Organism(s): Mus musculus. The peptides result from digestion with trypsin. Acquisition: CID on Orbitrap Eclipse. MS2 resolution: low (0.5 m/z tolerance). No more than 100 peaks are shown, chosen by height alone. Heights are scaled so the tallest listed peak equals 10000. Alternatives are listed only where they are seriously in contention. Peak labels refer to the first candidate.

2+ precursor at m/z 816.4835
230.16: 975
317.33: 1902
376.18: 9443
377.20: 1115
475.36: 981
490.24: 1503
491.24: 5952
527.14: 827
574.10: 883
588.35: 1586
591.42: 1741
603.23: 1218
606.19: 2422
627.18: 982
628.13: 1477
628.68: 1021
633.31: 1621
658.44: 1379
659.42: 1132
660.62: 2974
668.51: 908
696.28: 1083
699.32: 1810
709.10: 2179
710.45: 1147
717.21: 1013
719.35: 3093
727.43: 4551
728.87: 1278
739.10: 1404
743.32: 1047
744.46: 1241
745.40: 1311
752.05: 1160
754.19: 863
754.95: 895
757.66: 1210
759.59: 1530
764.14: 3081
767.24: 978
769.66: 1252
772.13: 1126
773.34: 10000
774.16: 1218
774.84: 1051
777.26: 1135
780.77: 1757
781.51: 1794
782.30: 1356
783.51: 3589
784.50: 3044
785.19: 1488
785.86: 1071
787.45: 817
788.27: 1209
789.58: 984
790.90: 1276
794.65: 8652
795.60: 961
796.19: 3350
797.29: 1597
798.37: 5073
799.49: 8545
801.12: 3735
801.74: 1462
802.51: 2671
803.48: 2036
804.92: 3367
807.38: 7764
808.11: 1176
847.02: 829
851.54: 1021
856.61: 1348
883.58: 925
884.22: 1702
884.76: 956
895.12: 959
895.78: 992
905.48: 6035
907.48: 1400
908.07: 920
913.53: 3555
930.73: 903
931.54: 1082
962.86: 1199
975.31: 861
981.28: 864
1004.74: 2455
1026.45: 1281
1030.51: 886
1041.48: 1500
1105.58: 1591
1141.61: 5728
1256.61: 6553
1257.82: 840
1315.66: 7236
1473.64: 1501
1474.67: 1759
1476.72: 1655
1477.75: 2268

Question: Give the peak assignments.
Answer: 376.18 y1 +K[TMT6plex], 491.24 y2 +D, 606.19 y3 +D, 719.35 y4 +I, 905.48 y6 +SV, 1105.58 y8 +TV, 1315.66 y10 +PL, 658.44 y10^2, 527.14 b3 +[TMT6plex]-SPL, 727.43 b5 +TV, 913.53 b7 +SV, 1141.61 b9 +ID, 1256.61 b10 +D, 807.38 p-H2O^2, 377.20 y1 iso1

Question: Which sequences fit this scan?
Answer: [TMT6plex]-SPLTVSVIDDK[TMT6plex] - 99%

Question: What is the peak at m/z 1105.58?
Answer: The ion at m/z 1105.58 is y8, corresponding to the last 8 residues (TVSVIDDK), charge 1+.

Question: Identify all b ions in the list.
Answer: b3, b5, b7, b9 and b10.

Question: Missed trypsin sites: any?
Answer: No missed sites.